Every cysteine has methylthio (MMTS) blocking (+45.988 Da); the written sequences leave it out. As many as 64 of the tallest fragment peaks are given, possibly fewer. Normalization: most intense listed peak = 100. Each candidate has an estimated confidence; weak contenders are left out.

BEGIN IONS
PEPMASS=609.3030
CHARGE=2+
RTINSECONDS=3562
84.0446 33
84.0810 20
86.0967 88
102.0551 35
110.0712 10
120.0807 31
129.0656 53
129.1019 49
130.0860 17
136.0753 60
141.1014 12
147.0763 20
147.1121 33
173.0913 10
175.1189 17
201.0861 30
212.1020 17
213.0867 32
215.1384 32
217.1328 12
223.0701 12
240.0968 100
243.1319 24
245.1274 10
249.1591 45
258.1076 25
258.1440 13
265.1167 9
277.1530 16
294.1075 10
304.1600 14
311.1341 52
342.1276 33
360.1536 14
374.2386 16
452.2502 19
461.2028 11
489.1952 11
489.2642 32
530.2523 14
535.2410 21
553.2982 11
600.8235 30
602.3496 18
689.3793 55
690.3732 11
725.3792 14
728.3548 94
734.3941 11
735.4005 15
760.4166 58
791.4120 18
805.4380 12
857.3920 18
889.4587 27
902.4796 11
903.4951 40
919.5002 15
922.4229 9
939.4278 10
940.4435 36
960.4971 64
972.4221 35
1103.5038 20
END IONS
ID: EQAEASIDNLK (prob. 0.99)
PTMs: none
Calculated mass: 1216.5935 Da
Matched intensity: 41%
Source protein: Protein ZEO1 (ZEO1, Q08245)
Precursor neutral mass: 1216.591 Da
Stretches of unproven order: E1-Q2, N9-L10
Fragment ions:
147.11	y1
374.24	y3
489.26	y4
602.35	y5
689.38	y6
760.42	y7
889.46	y8
960.50	y9
258.11	b2
129.10	y1-H2O
130.09	y1-NH3
240.10	b2-H2O
311.13	b3-H2O
102.06	a1
84.04	E-H2O immonium
84.08	K-NH3 immonium
86.10	L/I immonium
Looks chimeric with: FPDEPTPEER/2 at m/z 608.78, with y1 175.12, b2 245.13, y2 304.16, b3 360.15, b4 489.20, y4 530.25, y6 728.35, y7 857.39, y8 972.42

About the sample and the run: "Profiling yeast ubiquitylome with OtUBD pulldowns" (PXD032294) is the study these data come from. The origin of the sample is Saccharomyces cerevisiae. Experimental condition: material: whole cell lysate, affinity pulldown eluate; medium: YPD; time: mid-exponential phase. Enzymatic digestion was performed using trypsin. Which instrument? Q Exactive.